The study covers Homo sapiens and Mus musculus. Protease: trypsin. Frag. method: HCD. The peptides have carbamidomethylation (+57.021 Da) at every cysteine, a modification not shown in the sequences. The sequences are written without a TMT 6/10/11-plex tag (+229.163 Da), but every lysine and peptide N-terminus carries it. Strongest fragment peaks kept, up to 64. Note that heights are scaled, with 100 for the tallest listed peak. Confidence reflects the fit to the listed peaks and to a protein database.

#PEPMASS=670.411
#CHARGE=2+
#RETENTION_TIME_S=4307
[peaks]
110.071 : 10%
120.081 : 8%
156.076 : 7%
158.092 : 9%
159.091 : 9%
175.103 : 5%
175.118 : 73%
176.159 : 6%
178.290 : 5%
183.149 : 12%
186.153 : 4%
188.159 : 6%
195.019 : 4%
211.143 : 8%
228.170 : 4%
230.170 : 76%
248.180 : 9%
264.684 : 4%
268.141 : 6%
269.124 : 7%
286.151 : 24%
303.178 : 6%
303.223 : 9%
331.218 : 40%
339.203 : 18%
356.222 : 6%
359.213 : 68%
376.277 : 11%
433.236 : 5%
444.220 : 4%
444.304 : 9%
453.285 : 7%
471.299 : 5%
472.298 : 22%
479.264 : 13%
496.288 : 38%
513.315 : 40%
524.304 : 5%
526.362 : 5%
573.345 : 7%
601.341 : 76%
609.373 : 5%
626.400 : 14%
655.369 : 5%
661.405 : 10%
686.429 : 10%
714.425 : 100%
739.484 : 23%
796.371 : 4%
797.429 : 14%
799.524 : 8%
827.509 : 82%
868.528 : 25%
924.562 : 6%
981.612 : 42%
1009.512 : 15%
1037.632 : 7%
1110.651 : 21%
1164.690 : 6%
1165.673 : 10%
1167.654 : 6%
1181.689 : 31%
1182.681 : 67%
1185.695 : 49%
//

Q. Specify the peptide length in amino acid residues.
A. 9 amino acid residues.

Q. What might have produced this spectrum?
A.
* EIEIIPLQR (99%)

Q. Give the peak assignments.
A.
* 175.118 = y1
* 303.178 = y2
* 513.315 = y4
* 626.400 = y5
* 739.484 = y6
* 868.528 = y7
* 981.612 = y8
* 359.213 = b1
* 472.298 = b2
* 601.341 = b3
* 714.425 = b4
* 827.509 = b5
* 924.562 = b6
* 158.092 = y1-NH3
* 286.151 = y2-NH3
* 496.288 = y4-NH3
* 609.373 = y5-NH3
* 331.218 = a1
* 444.304 = a2
* 573.345 = a3
* 686.429 = a4
* 661.405 = p-H2O++
* 183.149 = int. IP-CO
* 211.143 = int. IP
* 339.203 = int. PLQ
* 230.170 = intact tag